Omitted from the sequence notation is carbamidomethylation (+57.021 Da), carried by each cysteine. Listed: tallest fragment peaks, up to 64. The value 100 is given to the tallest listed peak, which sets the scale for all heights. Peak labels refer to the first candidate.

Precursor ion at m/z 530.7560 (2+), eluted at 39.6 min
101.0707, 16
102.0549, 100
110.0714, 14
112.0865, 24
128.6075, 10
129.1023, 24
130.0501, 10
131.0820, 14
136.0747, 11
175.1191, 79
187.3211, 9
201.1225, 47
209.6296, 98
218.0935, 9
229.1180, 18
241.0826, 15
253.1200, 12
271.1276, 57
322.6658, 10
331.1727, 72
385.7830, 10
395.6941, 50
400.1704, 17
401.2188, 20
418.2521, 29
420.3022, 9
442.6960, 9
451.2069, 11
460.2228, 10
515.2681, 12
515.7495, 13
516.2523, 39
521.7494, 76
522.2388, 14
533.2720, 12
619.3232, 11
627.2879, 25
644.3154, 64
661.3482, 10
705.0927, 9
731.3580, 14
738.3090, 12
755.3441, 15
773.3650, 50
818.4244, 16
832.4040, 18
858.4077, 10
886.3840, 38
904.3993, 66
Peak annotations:
101.0707 → immonium Q
102.0549 → immonium E
112.0865 → immonium R-NH3
175.1191 → y1
253.1200 → b2-H2O
271.1276 → b2
331.1727 → y5^2+
395.6941 → y6^2+
400.1704 → b3
401.2188 → y3-NH3
418.2521 → y3
451.2069 → y7-H2O^2+
460.2228 → y7^2+
515.2681 → y4-H2O
516.2523 → y4-NH3
521.7494 → precursor-H2O^2+
522.2388 → precursor-NH3^2+
533.2720 → y4
644.3154 → y5-NH3
661.3482 → y5
773.3650 → y6-NH3
886.3840 → b7
Proposed sequence: (fo)-LEEQDSRR
Confidence in the match: 85%
PTMs: formylation on the N-terminus | Elemental formula: C41H69N15O18 | Share of listed intensity explained: 61% | Backbone bonds with an ion: 6 of 7 | Source protein: External NADH-ubiquinone oxidoreductase 1, mitochondrial (NDE1, P40215) | Residues: 396-403 | Protein's organism: Saccharomyces cerevisiae | Precursor neutral mass: 1059.497 Da

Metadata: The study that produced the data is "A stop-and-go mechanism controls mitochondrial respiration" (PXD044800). The sample under study is from Saccharomyces cerevisiae. The study asks how assembly of respiratory complex IV and ATP synthase (complex V) is coordinated in yeast mitochondria, identifying the protein Mra1 as a brake on complex IV assembly. Mitochondria from wild-type and knockout yeast were analysed by complexome profiling (blue-native gel slices) and by differential label-free proteomics of triplicate mitochondrial preparations. Experimental condition: material: mitochondria. The digestion used trypsin. The experiment used Orbitrap Exploris 480 as its mass spectrometer.